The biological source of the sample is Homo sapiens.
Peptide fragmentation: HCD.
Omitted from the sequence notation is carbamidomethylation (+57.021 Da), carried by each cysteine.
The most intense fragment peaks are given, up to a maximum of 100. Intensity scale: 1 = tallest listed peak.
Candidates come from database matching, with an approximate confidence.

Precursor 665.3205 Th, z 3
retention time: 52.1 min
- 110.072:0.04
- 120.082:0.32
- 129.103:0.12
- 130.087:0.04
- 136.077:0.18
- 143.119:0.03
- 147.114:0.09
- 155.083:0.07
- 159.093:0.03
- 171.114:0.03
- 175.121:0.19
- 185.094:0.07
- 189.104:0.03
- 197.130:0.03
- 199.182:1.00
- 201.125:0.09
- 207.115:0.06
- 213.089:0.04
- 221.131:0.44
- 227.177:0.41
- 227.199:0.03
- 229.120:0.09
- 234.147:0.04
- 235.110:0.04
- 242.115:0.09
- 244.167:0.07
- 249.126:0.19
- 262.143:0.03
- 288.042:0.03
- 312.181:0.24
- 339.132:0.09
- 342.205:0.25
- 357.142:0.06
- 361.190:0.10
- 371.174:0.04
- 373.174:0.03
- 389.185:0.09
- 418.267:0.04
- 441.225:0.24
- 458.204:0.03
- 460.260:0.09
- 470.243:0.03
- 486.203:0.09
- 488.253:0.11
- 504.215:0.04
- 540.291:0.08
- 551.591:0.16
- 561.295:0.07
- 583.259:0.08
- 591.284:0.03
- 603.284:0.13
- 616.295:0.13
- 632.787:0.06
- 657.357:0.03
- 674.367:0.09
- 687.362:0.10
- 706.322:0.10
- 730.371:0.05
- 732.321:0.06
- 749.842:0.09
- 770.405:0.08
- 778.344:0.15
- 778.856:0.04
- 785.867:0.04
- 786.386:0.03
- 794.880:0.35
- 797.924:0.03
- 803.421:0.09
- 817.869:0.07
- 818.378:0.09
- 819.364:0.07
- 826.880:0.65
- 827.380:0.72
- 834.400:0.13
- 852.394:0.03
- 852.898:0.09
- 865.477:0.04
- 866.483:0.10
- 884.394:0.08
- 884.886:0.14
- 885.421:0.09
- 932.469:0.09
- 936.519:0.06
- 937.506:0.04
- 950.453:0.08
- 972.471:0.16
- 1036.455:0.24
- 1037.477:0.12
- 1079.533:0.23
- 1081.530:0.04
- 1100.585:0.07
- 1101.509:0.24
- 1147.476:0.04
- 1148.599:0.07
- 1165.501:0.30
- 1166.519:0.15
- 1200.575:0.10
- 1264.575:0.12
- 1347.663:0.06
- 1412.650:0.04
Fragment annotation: 199.182 -> a2, 827.380 -> y14^2 13C, 826.880 -> y14^2, 227.177 -> b2, 794.880 -> y14-64^2, 120.082 -> F immonium, 1165.501 -> y9, 342.205 -> b3, 312.181 -> y2, 1101.509 -> y9-64, 1036.455 -> y8, 441.225 -> y3, 175.121 -> y1, 551.591 -> y14^3, 778.344 -> y13^2, 834.400 -> y6, 1264.575 -> y10, 488.253 -> int PGSFV, 1200.575 -> y10-64, 687.362 -> y5, 706.322 -> y11^2, 749.842 -> y12^2, 229.120 -> int LD, 242.115 -> int PGS, 201.125 -> int LD-28, 389.185 -> int PGSF, 770.405 -> y6-64, 884.394 -> y15^2, 540.291 -> y4, 583.259 -> y9^2, 185.094 -> int DP-28, 817.869 -> y14-18^2, 155.083 -> int PG, 357.142 -> int DPGS, 632.787 -> y10^2, 207.115 -> int SF-28, 235.110 -> int SF, 213.089 -> int DP, 110.072 -> H immonium, 852.394 -> y15-64^2
Possible sequences:
- LLDPGSFVESDM[+15.9949]FVEHR - 99%
Modified residues: oxidation on M12
Elemental formula: C88H132N22O29S
Calculated mass: 1992.9251 Da
Error: +7.3 ppm
Taxon: Homo sapiens